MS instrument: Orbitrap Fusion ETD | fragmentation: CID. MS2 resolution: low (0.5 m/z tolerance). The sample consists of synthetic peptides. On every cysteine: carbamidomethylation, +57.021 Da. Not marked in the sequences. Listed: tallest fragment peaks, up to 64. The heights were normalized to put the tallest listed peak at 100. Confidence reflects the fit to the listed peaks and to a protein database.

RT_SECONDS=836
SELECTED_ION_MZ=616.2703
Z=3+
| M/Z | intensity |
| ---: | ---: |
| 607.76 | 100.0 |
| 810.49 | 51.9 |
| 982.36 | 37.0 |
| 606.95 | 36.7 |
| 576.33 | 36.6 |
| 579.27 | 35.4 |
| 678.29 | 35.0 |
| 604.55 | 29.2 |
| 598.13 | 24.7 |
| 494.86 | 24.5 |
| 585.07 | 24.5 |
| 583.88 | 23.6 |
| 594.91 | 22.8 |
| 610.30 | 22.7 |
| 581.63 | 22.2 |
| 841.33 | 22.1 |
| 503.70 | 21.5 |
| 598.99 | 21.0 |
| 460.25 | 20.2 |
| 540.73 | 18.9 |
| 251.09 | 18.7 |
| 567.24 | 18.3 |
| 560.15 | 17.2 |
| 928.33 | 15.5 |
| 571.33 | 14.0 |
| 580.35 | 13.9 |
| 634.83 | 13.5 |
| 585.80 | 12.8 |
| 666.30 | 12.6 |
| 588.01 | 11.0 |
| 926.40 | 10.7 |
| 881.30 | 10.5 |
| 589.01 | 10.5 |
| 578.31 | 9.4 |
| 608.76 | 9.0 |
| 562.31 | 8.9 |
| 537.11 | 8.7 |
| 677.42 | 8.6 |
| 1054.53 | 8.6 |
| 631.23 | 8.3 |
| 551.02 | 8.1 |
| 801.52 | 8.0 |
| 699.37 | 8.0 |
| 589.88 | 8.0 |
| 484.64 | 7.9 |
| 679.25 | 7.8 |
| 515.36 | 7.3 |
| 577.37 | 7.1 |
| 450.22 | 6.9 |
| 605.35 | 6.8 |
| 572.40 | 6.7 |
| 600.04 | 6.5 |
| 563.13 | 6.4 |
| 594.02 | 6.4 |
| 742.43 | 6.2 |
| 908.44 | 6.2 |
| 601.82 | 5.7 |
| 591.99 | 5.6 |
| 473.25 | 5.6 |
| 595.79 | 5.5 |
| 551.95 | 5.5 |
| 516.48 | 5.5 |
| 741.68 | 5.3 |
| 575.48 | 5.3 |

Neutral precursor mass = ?
1845.789 Da, from (m/z − 1.00728) × 3.

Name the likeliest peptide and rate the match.
NIHEHCQSYVEM[Oxidation]QR
Probability: 0.99

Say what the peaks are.
450.22 -> y3, 460.25 -> b7²⁺, 494.86 -> b8-H2O²⁺ or y11³⁺, 503.70 -> b8²⁺, 540.73 -> y12³⁺, 576.33 -> b9-H2O²⁺, 579.27 -> y4, 580.35 -> y4 isotope, 585.07 -> b9²⁺, 610.30 -> precursor-H2O³⁺, 631.23 -> b5, 634.83 -> b10²⁺, 677.42 -> y10²⁺, 678.29 -> y5, 679.25 -> y5 isotope, 699.37 -> b11²⁺, 741.68 -> y11²⁺, 810.49 -> y12²⁺, 841.33 -> y6, 928.33 -> y7

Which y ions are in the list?
y3, y4, y5, y6, y7, y10, y11 and y12.

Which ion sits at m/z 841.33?
Identity of m/z 841.33: y6 - the last 6 residues (YVEMQR), charge 1+.

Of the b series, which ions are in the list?
b5, b7, b8, b9, b10 and b11.